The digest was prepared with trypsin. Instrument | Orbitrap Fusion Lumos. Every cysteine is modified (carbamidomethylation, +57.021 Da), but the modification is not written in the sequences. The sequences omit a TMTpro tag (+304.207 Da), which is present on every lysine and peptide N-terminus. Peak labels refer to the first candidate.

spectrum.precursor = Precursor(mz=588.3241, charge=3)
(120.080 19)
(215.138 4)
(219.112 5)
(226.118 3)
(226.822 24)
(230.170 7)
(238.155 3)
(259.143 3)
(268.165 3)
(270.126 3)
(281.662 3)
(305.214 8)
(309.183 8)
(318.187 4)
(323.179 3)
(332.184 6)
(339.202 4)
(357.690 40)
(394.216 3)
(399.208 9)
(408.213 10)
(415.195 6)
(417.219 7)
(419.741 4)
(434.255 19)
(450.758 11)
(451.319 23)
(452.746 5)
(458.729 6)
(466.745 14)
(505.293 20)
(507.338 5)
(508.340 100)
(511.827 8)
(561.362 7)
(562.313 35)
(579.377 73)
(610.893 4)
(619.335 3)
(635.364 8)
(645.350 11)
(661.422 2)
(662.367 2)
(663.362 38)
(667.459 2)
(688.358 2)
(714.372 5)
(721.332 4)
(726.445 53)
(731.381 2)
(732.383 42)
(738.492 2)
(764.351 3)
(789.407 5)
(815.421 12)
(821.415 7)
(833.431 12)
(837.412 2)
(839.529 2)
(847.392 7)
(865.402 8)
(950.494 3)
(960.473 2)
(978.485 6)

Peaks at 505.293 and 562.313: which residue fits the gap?
Observed difference: 57.020. Matching residue: glycine (G). Residue mass: 57.021.

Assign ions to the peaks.
mz,ion
451.32,y1
508.34,y2
579.38,y3
726.45,y4
839.53,y5
434.26,b1
505.29,b2
562.31,b3
663.36,b4
645.35,b4-18
635.36,a4
215.14,TI internal
219.11,FA internal
120.08,imm(F)
305.21,cleaved tag

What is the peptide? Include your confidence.
EAGTCTIFAGK
Probability: 99%